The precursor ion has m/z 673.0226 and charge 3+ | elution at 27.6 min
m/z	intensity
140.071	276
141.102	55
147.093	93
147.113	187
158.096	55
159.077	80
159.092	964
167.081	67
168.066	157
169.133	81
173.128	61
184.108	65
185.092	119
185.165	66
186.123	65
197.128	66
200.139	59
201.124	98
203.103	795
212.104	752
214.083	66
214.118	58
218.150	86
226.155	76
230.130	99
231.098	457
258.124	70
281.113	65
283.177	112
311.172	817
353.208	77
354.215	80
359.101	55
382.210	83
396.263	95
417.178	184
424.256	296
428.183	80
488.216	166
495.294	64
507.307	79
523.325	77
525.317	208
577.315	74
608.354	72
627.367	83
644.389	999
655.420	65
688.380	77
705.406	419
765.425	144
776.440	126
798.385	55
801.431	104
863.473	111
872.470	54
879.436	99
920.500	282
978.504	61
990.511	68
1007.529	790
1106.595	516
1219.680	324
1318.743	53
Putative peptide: TEWAPNVLVSGSAPTFGRK
Estimated confidence: confident
Alternatives: nothing close
Formula: C91H141N25O27; Share of listed intensity explained: 69%; Cleavages seen: 14 of 18; From protein: RND efflux system, outer membrane factor lipoprotein (ttgC, A0A0K2G6B8); Residues: 99-117; Species: Nitrospira moscoviensis; Measured neutral mass: 2016.046 Da
Fragment assignments: 147.113 -> y1, 507.307 -> y4, 608.354 -> y5, 705.406 -> y6, 353.208 -> y6²⁺, 776.440 -> y7, 863.473 -> y8, 920.500 -> y9, 1007.529 -> y10, 1106.595 -> y11, 1219.680 -> y12, 1318.743 -> y13, 765.425 -> y15²⁺, 231.098 -> b2, 417.178 -> b3, 488.216 -> b4, 798.385 -> b7, 688.380 -> y6-NH3, 990.511 -> y10-NH3, 203.103 -> a2, 159.077 -> int. SA, 184.108 -> int. PN-CO, 186.123 -> int. NV-CO, 212.104 -> int. PN, 214.118 -> int. NV, 230.130 -> int. WA-CO, 258.124 -> int. WA, 311.172 -> int. PNV, 382.210 -> int. APNV, 424.256 -> int. PNVL, 523.325 -> int. PNVLV, 159.092 -> imm W

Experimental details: The sample derives from Nitrospira moscoviensis. Experimental condition: strain: M-1; genome: NZ_CP011801.1; material: cells; medium: NOB mineral salts medium with nitrite; setting: membrane bioreactor, steady state; extract: membrane protein fraction (DDM solubilised). The peptides come from proteins digested with trypsin. Which instrument? Q Exactive.